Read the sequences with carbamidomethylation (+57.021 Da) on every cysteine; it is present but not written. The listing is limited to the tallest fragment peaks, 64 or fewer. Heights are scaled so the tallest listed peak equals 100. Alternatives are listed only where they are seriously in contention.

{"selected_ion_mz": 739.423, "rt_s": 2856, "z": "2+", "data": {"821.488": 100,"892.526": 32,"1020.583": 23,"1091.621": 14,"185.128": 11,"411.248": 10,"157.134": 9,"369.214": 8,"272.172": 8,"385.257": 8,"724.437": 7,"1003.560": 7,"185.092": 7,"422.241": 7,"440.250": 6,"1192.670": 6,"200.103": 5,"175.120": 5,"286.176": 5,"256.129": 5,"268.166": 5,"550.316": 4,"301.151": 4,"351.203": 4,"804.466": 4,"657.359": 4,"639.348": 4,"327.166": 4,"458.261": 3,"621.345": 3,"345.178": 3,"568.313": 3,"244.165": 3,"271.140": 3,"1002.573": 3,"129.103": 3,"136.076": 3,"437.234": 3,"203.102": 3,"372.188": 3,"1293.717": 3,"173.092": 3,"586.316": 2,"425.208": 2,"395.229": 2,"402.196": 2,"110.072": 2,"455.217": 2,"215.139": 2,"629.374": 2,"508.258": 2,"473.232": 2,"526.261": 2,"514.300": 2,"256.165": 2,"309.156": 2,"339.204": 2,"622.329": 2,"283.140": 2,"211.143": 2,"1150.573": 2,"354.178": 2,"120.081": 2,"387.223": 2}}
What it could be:
* ALTTAQAPPLELPR 99%
Molecular formula: C66H112N18O20 | Share of listed intensity explained: 82% | Bond coverage: 11 of 13 | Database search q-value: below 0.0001 | Protein: Thioredoxin domain-containing protein (FRAAL5492, Q0REI5) | Residues: 73-86 | Organism: Frankia alni
Matched peaks: a2 157.13 | TA internal 173.09 | y1 175.12 | TT-H2O internal 185.09 | b2 185.13 | AQ internal 200.10 | TT internal 203.10 | PL internal 211.14 | LT internal 215.14 | b3-H2O 268.17 | AQA internal 271.14 | y2 272.17 | TAQ-H2O internal 283.14 | b3 286.18 | TAQ internal 301.15 | b4-H2O 369.21 | TAQA internal 372.19 | y3 385.26 | b4 387.22 | TTAQ internal 402.20 | y7^2+ 411.25 | b5-H2O 440.25 | b5 458.26 | y4 514.30 | b6-H2O 568.31 | b6 586.32 | b7-H2O 639.35 | b7 657.36 | y6 724.44 | y7-NH3 804.47 | y7 821.49 | y8 892.53 | y9-H2O 1002.57 | y9-NH3 1003.56 | y9 1020.58 | y10 1091.62 | y11 1192.67 | y12 1293.72

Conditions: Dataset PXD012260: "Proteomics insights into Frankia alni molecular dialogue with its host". The sample originates from Frankia alni ACN14a. The sample: strain: ACN14a. Proteins were digested with trypsin. Data acquired on Q Exactive.